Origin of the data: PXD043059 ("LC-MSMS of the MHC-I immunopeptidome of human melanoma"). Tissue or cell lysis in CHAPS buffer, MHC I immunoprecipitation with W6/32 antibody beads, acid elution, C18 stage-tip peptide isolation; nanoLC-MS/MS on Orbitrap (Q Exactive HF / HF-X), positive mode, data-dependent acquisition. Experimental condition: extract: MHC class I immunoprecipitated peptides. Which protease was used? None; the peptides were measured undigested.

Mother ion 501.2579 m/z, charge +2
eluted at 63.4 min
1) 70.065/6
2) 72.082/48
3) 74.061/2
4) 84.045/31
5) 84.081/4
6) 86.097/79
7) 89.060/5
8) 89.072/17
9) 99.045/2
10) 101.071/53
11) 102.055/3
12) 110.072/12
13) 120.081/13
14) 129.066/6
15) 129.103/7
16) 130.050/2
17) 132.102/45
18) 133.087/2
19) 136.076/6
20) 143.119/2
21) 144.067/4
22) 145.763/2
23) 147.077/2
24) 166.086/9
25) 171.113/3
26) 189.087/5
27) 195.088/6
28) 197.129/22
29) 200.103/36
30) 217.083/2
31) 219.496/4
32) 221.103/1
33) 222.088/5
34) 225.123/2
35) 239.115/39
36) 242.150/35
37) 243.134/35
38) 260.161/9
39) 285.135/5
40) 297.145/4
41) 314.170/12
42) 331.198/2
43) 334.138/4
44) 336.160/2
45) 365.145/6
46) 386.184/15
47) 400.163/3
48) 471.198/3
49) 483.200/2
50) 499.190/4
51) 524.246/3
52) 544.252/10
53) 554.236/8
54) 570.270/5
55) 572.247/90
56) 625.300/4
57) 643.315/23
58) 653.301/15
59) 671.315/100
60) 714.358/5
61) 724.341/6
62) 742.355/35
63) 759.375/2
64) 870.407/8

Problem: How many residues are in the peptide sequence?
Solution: The peptide has 9 residues.

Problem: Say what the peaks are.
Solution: 132.102 y1, 260.161 y2, 331.198 y3, 239.115 b2, 386.184 b3, 572.247 b5, 671.315 b6, 336.160 b6 2+, 742.355 b7, 870.407 b8, 242.150 y2-H2O, 243.134 y2-NH3, 314.170 y3-NH3, 221.103 b2-H2O, 483.200 b4-H2O, 554.236 b5-H2O, 653.301 b6-H2O, 724.341 b7-H2O, 74.061 a1, 544.252 a5, 714.358 a7, 143.119 int(AV-CO), 171.113 int(AV), 200.103 int(AQ), 285.135 int(HF), 334.138 int(FDA), 400.163 int(HFD), 471.198 int(HFDA), 72.082 imm V, 84.045 imm Q-NH3, 86.097 imm L/I, 101.071 imm Q, 110.072 imm H, 120.081 imm F

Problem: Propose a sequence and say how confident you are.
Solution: THFDAVAQI (prob. 0.99)

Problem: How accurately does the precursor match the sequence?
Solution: From the calculated m/z, 501.2562, an error of +3.4 ppm follows.

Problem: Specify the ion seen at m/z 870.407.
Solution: m/z 870.407 = b8; the first 8 residues (THFDAVAQ), charge 1+.

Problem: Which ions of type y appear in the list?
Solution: y1, y2 and y3.